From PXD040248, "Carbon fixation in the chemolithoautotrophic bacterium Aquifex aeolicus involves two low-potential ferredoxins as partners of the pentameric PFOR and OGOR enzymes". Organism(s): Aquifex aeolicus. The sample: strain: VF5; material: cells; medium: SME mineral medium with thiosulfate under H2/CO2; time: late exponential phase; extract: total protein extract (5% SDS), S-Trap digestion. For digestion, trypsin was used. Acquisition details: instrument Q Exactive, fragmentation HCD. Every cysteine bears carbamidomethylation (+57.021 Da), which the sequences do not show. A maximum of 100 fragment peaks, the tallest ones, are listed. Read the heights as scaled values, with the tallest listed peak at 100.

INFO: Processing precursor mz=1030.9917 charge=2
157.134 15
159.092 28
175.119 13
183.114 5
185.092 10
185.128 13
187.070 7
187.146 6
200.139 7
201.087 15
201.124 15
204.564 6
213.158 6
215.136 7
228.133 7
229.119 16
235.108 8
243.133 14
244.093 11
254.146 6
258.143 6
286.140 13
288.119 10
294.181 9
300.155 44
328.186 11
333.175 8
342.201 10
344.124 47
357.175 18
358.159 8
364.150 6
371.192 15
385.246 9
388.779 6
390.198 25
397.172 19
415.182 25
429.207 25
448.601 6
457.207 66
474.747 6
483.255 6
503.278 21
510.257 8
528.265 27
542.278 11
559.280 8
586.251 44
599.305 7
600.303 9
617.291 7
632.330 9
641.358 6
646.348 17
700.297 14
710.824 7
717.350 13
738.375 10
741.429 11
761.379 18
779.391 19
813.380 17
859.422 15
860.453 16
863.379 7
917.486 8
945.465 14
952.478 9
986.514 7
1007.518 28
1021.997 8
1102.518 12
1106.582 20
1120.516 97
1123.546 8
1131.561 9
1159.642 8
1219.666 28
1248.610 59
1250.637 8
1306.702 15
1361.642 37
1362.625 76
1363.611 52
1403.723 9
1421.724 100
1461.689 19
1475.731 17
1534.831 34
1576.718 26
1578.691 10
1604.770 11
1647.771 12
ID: (fo)-EWLENIKPEDFEIGGEK (probable, 90%)
PTMs: formylation on the N-terminus
Theoretical neutral mass: 2059.9739 Da
Mass error: -2.4 ppm
Cleavages seen: 12 of 16
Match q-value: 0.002
Protein match: BFN domain-containing protein (aq_283, O66637)
Location: 148-164
Protein's organism: Aquifex aeolicus
Neutral mass: 2059.969 Da
Peak annotations: y3 = 333.175 | y4 = 390.198 | y5 = 503.278 | y6 = 632.330 | y7 = 779.391 | y10 = 1120.516 | y11 = 1248.610 | y13 = 1475.731 | y13^2 = 738.375 | y14 = 1604.770 | y15^2 = 859.422 | y16^2 = 952.478 | b2 = 344.124 | b3 = 457.207 | b4 = 586.251 | b5 = 700.297 | b6 = 813.380 | y2-18 = 258.143 | y7-18 = 761.379 | y10-18 = 1102.518 | a3 = 429.207 | precursor-18^2 = 1021.997 | IGG internal = 228.133 | GGE internal = 244.093 | EIG internal = 300.155 | LEN internal = 357.175 | imm(W) = 159.092